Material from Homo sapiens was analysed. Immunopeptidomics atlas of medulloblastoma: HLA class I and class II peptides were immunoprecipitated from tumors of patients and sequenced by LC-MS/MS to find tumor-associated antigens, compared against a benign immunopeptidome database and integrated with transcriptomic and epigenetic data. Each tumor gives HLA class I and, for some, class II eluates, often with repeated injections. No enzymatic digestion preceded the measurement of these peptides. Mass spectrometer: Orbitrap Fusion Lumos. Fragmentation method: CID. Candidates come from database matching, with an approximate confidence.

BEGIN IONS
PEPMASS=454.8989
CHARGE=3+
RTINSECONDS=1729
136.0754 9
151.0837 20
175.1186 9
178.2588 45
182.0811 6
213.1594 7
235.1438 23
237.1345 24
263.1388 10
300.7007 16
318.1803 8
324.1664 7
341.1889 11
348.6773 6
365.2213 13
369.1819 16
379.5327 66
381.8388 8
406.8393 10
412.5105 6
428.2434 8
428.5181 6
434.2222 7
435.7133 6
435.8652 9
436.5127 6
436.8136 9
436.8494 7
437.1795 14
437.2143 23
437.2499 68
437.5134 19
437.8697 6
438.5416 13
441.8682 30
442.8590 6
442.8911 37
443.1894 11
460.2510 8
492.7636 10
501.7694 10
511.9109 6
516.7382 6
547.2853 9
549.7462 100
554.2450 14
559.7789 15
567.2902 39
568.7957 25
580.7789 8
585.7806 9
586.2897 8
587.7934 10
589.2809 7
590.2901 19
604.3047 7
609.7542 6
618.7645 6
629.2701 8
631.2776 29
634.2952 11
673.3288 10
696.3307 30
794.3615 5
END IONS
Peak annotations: 175.1186 -> y1, 460.2510 -> y4, 547.2853 -> y5, 604.3047 -> y6, 437.2499 -> y8^2, 501.7694 -> y9^2, 567.2902 -> y10^2, 586.2897 -> y6-H2O, 428.2434 -> y8-H2O^2, 492.7636 -> y9-H2O^2, 629.2701 -> b5-NH3, 585.7806 -> b11-H2O^2
Leading candidate: QTMERIGSGVER
Assignment confidence: 99%
Not ruled out: none in contention
Molecular formula: C54H95N19O20S | Calculated mass: 1361.6721 Da | Bond coverage: 7 of 11 | Taxon: Homo sapiens | Residues whose order the peaks leave open: Q1-T2, R5-I6, G9-E11